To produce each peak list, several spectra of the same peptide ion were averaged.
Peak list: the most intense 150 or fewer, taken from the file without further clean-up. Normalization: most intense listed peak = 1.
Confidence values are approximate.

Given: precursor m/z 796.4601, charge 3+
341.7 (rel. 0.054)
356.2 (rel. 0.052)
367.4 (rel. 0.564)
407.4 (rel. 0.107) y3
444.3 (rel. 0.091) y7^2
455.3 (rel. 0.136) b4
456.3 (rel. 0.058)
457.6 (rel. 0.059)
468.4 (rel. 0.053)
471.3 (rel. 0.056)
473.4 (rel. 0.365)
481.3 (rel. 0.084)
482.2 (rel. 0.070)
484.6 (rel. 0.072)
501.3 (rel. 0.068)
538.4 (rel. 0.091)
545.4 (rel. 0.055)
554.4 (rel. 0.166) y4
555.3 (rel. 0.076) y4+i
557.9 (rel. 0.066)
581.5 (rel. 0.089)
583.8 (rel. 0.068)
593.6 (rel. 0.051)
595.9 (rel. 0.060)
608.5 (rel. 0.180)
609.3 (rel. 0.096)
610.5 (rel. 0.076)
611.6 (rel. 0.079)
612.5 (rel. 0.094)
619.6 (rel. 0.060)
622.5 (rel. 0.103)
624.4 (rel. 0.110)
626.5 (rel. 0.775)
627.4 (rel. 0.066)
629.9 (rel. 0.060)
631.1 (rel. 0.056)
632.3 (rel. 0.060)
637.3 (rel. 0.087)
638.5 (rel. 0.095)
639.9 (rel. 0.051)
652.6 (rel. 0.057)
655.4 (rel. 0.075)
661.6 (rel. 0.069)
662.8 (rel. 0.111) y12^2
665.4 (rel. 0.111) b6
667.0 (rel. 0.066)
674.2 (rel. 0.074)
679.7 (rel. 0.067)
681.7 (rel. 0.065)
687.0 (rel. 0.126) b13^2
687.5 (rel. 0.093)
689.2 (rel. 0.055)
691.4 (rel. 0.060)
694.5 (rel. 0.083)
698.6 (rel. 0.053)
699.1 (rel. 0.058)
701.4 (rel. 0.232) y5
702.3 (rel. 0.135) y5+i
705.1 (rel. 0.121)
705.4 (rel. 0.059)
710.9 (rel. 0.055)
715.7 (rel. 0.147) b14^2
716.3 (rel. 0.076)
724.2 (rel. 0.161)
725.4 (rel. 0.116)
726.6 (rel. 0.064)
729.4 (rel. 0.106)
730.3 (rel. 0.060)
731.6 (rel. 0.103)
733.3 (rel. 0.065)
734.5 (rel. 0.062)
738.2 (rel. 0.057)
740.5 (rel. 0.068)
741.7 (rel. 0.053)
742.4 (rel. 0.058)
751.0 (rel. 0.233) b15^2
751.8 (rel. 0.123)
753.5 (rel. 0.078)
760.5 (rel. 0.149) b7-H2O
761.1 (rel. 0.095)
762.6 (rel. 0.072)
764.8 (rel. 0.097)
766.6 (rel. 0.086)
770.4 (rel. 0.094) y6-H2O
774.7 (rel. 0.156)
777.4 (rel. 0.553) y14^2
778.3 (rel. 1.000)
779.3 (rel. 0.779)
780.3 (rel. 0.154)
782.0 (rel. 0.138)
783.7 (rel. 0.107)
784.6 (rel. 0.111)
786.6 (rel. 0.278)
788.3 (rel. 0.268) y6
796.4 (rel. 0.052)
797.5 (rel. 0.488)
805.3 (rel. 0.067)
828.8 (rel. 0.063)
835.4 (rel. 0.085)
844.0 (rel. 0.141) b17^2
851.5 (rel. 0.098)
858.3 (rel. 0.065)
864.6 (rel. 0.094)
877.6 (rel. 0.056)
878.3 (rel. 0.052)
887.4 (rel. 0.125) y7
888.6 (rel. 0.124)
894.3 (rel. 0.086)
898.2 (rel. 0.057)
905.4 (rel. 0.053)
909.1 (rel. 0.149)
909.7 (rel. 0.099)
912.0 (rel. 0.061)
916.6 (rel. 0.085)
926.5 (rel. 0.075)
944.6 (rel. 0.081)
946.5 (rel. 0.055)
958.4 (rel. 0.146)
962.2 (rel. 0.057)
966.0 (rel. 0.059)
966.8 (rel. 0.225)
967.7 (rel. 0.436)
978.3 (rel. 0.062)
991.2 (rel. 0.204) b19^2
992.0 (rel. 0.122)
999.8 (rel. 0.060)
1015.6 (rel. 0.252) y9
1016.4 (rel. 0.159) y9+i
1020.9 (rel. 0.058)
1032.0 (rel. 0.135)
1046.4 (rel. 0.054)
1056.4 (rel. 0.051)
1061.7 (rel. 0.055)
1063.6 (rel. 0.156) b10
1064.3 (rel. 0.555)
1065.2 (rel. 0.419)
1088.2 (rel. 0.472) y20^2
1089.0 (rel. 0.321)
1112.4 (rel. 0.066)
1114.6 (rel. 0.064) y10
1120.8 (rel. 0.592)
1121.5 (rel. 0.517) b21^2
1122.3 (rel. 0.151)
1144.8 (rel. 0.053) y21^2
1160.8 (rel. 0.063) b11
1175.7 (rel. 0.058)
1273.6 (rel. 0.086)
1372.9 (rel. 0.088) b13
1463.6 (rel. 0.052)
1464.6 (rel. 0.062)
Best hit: VILEPLIGDLPIVGAVSM(ox)FFIK 99%
PTMs: oxidation on M18; Molecular formula: C115H187N23O29S; Monoisotopic mass: 2386.3586 Da; Bonds covered: 16 of 21; From protein: Extended synaptotagmin-1 (Esyt1, Q9Z1X1); Protein's organism: Rattus norvegicus; Residues whose order the peaks leave open: L3-E4, P5-L6, I7-G8, D9-L10, F20-I21

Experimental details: Species sampled: Rattus norvegicus. Fragmentation method: CID. Expect fragment mass errors of up to 0.5 m/z.